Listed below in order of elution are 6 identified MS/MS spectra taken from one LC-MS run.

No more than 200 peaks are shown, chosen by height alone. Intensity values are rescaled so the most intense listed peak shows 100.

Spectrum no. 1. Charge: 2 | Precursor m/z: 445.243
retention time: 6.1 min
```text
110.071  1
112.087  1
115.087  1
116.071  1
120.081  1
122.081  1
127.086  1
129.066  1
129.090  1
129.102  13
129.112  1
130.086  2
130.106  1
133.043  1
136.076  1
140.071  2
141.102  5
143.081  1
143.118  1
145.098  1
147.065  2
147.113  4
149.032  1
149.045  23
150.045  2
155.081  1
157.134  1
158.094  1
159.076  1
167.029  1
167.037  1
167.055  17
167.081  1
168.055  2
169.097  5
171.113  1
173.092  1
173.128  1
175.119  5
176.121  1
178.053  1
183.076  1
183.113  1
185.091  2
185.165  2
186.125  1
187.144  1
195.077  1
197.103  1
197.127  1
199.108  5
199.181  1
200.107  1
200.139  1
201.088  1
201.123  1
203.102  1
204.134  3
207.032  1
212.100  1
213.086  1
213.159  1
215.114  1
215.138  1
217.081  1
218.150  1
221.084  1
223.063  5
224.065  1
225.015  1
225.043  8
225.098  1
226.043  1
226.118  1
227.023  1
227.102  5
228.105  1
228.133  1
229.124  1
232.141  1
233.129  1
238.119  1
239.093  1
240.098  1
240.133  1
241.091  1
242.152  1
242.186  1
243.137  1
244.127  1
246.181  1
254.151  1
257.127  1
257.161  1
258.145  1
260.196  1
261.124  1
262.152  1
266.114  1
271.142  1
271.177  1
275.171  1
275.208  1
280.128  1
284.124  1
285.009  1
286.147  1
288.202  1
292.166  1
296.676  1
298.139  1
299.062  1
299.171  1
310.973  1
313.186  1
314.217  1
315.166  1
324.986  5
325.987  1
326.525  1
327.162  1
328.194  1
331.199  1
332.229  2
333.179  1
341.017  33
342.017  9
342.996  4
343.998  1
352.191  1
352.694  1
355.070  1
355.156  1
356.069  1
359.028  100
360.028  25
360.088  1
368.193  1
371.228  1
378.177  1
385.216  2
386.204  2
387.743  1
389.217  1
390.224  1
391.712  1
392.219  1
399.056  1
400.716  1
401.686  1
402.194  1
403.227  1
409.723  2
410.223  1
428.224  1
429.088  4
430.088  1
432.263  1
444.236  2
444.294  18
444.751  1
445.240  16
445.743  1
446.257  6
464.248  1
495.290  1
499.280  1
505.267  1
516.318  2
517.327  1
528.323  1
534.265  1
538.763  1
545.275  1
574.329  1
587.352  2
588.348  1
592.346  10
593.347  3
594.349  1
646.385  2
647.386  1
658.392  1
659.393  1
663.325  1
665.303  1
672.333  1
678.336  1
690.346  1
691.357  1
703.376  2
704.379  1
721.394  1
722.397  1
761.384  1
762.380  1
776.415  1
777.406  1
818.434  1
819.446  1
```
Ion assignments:
y1 147.113
y2 204.134
y3 332.229
y4 495.290
y5 592.346
y5^2 296.676
y6 721.394
y7 818.434
y7^2 409.723
b2 169.097
b3 298.139
y1-H2O 129.102
y1-NH3 130.086
y2-H2O 186.125
y3-H2O 314.217
y6-H2O 703.376
y6-H2O^2 352.191
y7-H2O^2 400.716
b3-H2O 280.128
a2 141.102
parent^2 445.240
Y immonium 136.076
y1-H2O+i 130.106
y6-H2O^2+i 352.694
y7^2+i 410.223
parent^2+i 445.743
y5+i 593.347
y5+2i 594.349
y6-H2O+i 704.379
y6+i 722.397
Peptide matches:
1. APEPYKGK: probable, 90%

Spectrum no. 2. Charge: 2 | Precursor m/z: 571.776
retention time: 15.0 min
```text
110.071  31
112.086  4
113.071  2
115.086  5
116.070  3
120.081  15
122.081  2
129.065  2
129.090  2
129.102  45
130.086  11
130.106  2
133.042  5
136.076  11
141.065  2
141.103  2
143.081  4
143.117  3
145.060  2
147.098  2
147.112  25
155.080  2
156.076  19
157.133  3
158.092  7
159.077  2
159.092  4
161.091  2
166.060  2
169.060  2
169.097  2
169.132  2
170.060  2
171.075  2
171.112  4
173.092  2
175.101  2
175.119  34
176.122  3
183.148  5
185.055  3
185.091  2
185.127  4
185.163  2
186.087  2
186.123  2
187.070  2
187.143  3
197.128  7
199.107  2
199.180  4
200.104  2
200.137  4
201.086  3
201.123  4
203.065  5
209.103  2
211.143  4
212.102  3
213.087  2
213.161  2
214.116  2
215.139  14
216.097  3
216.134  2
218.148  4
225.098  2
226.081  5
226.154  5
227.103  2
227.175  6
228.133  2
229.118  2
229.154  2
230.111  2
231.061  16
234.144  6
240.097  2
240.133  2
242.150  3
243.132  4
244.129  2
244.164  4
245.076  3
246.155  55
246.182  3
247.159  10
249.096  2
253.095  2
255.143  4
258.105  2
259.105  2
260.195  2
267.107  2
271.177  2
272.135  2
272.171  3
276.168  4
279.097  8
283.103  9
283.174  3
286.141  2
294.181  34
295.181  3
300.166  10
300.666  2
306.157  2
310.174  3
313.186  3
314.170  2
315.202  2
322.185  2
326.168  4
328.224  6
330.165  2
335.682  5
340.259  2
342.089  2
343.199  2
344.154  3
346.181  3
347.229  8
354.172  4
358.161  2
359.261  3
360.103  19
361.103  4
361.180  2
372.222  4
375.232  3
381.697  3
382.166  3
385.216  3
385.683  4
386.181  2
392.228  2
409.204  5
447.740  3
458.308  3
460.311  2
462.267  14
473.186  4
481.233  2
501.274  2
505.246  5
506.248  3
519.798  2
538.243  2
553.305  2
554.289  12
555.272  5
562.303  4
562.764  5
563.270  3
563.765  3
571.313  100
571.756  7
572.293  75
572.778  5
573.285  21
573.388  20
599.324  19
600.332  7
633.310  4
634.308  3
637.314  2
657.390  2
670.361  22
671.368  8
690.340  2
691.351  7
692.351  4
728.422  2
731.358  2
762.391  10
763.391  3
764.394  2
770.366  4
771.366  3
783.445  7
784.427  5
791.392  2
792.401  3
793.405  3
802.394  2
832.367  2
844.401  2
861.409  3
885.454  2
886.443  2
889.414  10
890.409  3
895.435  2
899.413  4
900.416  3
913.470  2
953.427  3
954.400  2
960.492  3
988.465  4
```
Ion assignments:
y1 175.119
y3 375.232
y4 462.267
y5 599.324
y5^2 300.166
y6 670.361
y6^2 335.682
y7 783.445
y7^2 392.228
b2 231.061
b3 360.103
b4 473.186
y1-NH3 158.092
y2-NH3 271.177
y8-H2O^2 447.740
b3-H2O 342.089
a2 203.065
parent-H2O^2 562.764
ELA internal 314.170
LAH internal 322.185
DEL internal 358.161
H immonium 110.071
R-NH3 immonium 112.086
y1+i 176.122
y5^2+i 300.666
b3+i 361.103
parent-H2O^2+i 563.270
y5+i 600.332
y6+i 671.368
Peptide matches:
1. DDELAHSSIR: confident, 99%

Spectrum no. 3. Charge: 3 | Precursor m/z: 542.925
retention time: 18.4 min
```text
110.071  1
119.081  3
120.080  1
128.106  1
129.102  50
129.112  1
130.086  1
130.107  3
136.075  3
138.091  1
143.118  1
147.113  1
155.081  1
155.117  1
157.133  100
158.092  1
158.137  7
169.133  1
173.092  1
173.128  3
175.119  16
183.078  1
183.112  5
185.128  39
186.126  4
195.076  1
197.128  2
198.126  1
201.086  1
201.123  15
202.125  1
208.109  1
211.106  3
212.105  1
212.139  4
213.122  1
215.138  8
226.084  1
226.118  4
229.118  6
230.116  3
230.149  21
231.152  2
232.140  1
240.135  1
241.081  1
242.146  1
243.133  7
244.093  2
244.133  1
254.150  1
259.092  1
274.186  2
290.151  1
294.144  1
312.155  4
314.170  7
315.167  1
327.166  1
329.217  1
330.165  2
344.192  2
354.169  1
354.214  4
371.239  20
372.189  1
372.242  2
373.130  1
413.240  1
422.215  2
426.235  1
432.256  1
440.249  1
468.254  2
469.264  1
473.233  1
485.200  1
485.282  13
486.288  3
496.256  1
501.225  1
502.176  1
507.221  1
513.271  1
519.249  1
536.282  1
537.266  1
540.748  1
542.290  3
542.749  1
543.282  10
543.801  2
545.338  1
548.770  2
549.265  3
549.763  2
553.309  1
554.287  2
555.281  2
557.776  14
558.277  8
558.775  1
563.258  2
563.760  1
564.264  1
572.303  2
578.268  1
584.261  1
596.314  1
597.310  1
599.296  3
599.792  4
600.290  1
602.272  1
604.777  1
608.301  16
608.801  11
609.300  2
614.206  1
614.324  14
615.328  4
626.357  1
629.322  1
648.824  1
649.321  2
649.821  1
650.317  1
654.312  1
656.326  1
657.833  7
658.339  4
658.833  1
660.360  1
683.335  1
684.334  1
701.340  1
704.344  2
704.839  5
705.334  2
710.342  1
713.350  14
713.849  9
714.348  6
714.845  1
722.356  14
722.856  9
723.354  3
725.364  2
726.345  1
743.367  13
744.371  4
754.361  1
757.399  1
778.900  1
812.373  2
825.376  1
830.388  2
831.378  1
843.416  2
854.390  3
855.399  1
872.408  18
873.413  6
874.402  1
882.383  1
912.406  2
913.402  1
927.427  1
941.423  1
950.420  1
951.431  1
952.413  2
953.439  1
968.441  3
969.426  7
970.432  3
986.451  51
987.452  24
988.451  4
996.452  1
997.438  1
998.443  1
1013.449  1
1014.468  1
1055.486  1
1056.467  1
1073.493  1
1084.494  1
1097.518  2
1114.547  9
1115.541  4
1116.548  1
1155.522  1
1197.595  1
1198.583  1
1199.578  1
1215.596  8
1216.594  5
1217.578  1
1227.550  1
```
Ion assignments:
y1 147.113
y3 432.256
y5 710.342
y6 825.376
y7 912.406
y8 1013.449
y8^2 507.221
y9 1084.494
y10 1155.522
y10^2 578.268
b2 230.116
b6 614.324
y1-H2O 129.102
y1-NH3 130.086
y13-H2O^2 754.361
b2-H2O 212.105
b6-H2O 596.314
R immonium 129.112
Y immonium 136.075
y1-H2O+i 130.107
b6+i 615.328
y7+i 913.402
Peptide matches:
1. TQIEAATSDYDREK: probable, 90%
Likely interfering peptide: ALEVTKNEEENPVR (3+), giving y1 175.119, b2 185.128, y2 274.186, b3 314.170, y3 371.239, b4 413.240, y4 485.282, y6 743.367, y7 872.408, y8 986.451, y9 1114.547, y10 1215.596

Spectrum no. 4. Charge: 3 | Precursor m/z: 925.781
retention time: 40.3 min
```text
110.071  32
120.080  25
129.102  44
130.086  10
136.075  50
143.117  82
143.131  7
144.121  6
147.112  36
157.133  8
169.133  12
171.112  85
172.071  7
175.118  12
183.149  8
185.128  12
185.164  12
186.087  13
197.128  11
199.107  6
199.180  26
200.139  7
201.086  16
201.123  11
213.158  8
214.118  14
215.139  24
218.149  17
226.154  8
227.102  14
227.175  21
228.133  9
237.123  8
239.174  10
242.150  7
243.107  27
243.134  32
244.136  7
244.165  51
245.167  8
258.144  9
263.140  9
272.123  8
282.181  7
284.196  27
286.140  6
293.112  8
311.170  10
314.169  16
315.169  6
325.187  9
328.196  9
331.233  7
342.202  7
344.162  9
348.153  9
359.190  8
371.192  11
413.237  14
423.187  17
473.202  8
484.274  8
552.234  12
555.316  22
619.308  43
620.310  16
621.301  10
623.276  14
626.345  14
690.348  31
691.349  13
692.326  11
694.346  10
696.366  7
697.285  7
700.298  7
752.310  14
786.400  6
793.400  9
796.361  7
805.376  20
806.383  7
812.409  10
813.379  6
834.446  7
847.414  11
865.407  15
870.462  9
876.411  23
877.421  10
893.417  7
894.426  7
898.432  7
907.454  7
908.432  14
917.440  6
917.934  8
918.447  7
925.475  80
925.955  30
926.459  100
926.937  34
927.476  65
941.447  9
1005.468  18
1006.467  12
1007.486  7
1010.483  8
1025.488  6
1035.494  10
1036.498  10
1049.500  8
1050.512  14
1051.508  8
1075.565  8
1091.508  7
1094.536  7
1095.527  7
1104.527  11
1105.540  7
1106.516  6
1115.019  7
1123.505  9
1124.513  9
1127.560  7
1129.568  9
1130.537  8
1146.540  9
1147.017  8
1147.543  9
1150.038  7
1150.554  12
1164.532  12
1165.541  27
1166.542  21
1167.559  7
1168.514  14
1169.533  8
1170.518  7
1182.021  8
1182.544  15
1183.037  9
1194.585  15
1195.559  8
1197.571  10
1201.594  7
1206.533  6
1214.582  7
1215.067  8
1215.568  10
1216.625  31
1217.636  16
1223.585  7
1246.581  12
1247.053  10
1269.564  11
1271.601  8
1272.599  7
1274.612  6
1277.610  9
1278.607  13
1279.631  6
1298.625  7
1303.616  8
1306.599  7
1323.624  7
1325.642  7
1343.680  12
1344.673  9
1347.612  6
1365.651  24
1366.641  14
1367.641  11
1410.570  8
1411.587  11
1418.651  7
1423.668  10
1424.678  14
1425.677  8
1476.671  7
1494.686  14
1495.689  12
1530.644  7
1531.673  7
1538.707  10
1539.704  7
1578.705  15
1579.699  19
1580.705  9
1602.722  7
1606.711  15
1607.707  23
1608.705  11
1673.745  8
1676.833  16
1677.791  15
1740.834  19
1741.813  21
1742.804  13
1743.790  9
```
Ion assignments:
y1 147.112
y3 423.187
y5 619.308
y6 690.348
y7 805.376
y8 876.411
y9 1005.468
y10 1168.514
y11 1269.564
y13 1530.644
y15 1740.834
y20^2 1146.540
y21^2 1182.021
y22^2 1246.581
b2 171.112
b3 284.196
b4 413.237
b5 484.274
b6 555.316
b9 898.432
b10 1035.494
y1-H2O 129.102
y1-NH3 130.086
y2-H2O 258.144
y3-CH4SO 359.190
y6-CH4SO 626.345
y8-CH4SO 812.409
y12-NH3^2 700.298
y14-H2O^2 813.379
y21-CH4SO^2 1150.038
b17-H2O^2 941.447
b24-NH3^2 1306.599
a2 143.117
EAA internal 272.123
IEA internal 314.169
PLN internal 325.187
VIE internal 342.202
PVM[+15.9949] internal 344.162
PVM[+15.9949]E internal 473.202
H immonium 110.071
F immonium 120.080
Y immonium 136.075
a2+i 144.121
IEA internal+i 315.169
y5+i 620.310
y6+i 691.349
y7+i 806.383
y8+i 877.421
y9+i 1006.467
b10+i 1036.498
Peptide matches:
1. AVIEAAEDVHPLNFTYEADAPVM[+15.9949]EK: confident, 99%

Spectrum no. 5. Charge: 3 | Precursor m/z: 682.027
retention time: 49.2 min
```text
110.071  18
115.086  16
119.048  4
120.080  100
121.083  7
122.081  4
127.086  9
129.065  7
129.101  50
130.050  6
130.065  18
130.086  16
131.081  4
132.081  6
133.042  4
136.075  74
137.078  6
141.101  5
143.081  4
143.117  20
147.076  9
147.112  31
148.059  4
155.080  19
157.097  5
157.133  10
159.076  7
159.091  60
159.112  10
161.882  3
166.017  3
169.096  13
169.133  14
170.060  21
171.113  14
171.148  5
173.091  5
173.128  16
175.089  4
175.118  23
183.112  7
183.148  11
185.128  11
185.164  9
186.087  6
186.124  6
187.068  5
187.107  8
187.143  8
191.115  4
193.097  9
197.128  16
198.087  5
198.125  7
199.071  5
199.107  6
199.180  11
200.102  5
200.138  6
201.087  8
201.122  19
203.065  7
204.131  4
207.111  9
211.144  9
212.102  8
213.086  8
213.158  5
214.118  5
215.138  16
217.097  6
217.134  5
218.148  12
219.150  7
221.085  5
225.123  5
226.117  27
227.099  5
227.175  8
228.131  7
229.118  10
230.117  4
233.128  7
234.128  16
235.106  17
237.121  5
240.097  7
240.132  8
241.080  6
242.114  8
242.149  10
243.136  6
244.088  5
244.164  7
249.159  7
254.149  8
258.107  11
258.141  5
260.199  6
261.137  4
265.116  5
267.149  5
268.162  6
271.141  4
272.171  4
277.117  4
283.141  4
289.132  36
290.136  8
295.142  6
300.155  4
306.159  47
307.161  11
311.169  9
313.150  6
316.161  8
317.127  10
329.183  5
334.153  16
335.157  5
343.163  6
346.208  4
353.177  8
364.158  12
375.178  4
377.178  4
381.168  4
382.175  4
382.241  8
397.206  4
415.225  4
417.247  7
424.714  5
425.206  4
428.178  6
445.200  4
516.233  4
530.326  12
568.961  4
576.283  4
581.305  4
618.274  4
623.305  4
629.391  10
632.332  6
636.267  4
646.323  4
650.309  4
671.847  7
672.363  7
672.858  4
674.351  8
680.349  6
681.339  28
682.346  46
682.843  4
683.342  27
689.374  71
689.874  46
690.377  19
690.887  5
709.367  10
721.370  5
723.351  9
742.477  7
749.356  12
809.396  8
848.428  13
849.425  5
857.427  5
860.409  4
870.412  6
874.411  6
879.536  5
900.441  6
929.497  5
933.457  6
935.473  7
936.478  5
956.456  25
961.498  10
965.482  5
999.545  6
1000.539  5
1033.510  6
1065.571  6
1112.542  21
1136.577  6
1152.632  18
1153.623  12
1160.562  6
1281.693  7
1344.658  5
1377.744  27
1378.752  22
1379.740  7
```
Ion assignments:
y1 147.112
y2 218.148
y3 346.208
y4 417.247
y5 530.326
y6 629.391
y7 742.477
y8 879.536
y11 1152.632
y13 1377.744
y13^2 689.374
y17^2 929.497
b2 334.153
y1-H2O 129.101
y1-NH3 130.086
y2-H2O 200.138
y2-NH3 201.122
y3-NH3 329.183
y12-NH3^2 632.332
b7-H2O 874.411
b13-NH3^2 749.356
a2 306.159
AQA internal 271.141
PQS internal 313.150
FFS internal 382.175
PQSD internal 428.178
PQSDAH internal 636.267
H immonium 110.071
F immonium 120.080
W immonium 159.091
F immonium+i 121.083
a2+i 307.161
b2+i 335.157
y13^2+i 689.874
y13^2+2i 690.377
y13+i 1378.752
Peptide matches:
1. WFFSVPQSDAHLVLAQAK: confident, 99%

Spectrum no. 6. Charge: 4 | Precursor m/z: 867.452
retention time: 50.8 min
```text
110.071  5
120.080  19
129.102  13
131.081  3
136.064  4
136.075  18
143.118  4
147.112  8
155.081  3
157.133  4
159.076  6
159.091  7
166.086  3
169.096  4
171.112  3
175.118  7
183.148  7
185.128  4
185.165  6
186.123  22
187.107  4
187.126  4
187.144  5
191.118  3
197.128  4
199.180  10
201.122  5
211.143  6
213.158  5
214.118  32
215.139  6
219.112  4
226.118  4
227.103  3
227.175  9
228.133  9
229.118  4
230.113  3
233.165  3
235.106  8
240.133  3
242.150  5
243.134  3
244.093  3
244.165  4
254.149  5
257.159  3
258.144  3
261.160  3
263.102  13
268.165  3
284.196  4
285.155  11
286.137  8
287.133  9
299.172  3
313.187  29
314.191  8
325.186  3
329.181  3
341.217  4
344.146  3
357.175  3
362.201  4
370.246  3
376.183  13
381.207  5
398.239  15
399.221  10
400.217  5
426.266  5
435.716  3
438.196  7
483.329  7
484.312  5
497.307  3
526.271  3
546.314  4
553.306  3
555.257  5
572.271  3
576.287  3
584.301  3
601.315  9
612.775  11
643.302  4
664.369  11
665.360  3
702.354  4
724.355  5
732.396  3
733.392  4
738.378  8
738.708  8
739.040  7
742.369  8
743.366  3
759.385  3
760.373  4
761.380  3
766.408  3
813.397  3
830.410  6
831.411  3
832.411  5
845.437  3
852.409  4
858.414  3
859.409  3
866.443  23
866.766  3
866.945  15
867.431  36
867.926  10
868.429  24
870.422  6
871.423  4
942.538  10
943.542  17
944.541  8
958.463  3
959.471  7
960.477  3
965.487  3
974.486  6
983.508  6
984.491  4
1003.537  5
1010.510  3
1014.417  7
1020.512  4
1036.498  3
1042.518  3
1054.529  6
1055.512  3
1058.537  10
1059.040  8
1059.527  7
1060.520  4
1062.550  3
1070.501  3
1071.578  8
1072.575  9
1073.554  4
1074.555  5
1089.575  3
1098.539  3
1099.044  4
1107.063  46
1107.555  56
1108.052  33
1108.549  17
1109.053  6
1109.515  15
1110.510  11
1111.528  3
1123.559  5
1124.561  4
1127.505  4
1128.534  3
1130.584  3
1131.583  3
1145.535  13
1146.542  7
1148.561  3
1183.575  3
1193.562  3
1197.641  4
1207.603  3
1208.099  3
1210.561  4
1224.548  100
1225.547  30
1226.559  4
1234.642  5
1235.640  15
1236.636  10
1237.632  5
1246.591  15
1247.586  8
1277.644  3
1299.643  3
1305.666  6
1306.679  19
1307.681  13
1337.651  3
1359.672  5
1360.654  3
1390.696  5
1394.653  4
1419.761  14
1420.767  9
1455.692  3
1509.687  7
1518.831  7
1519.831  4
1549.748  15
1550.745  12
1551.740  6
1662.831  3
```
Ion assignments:
y1 175.118
y5 576.287
y9 1109.515
y9^2 555.257
y10 1210.561
y13 1549.748
y14 1662.831
y17^2 974.486
y19^2 1058.537
y20^2 1107.063
y20^3 738.378
b2 159.076
b3 287.133
b4 400.217
b6 572.271
b7 643.302
b8 742.369
b9 870.422
b10 983.508
y20-NH3^2 1098.539
b8-H2O 724.355
b9-H2O 852.409
b12-H2O 1123.559
a2 131.081
PAG internal 226.118
GDA internal 244.093
LGD internal 286.137
QLG internal 299.172
AQL internal 313.187
LPN internal 325.186
LGDA internal 357.175
GDIL internal 399.221
PPAGD internal 438.196
Y immonium 136.075
W immonium 159.091
AQL internal+i 314.191
y20^3+i 738.708
y20^3+2i 739.040
b8+i 743.366
b9+i 871.423
y19^2+i 1059.040
y20-NH3^2+i 1099.044
y20^2+i 1107.555
y20^2+2i 1108.052
y20^2+3i 1108.549
y9+i 1110.510
b12-H2O+i 1124.561
y13+i 1550.745
y13+2i 1551.740
Peptide matches:
1. SAQLGDAVQLASLPPAGDILPNKTPC[+57.0215]YITGWGR: probable, 90%
Likely interfering peptide: LLNGIPIDEEDFFGR (2+), giving b2 227.175, b3 341.217, b4 398.239, y4 526.271, y8 1014.417, y10 1224.548, y12 1394.653

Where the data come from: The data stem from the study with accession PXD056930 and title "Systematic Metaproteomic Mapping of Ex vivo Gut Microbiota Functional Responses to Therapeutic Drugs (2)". Experimental condition: organism: human gut metagenome; material: feces (ex vivo cultured gut microbiota). The enzyme used for digestion was trypsin. Spectra were recorded on Orbitrap Exploris 480 using HCD fragmentation.